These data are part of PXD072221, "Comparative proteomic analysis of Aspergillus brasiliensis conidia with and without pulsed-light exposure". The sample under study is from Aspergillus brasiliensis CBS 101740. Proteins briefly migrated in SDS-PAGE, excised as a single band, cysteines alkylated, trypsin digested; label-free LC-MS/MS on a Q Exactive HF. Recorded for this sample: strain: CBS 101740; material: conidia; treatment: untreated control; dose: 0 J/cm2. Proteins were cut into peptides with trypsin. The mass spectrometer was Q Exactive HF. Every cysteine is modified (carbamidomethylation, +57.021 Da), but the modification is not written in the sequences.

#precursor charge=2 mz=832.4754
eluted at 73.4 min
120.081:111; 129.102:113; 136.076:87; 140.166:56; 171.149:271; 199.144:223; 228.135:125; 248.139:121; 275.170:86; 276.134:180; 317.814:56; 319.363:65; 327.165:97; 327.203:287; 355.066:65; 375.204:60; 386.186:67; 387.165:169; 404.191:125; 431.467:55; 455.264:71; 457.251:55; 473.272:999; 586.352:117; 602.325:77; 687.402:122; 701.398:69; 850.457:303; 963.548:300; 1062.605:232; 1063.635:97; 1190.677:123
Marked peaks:
mz,ion
120.081,imm. F
129.102,y1-H2O
136.076,imm. Y
171.149,a2
199.144,b2
228.135,int VQ
248.139,int QF-CO
275.170,y3
276.134,int QF
327.165,int PTGA
327.203,b3
375.204,int VQF
404.191,int QFQ
455.264,y5-H2O
473.272,y5
586.352,y6
602.325,b5
687.402,y7
701.398,b6
850.457,y8
963.548,y9
1062.605,y10
1190.677,y11
Candidate sequences:
  VVQFQVLYTIPTGAK (firm)
Modifications: none
Formula: C79H126N18O21
Theoretical neutral mass: 1662.9345 Da
Precursor mass error: +1.1 ppm
Intensity explained: 86%
Bond coverage: 10 of 14
From protein: Probable endonuclease LCL3 (ASPBRDRAFT_124683, A0A1L9ULF2)
Location: 64-78
Residues the ladder does not order: P11-T12, G13-K15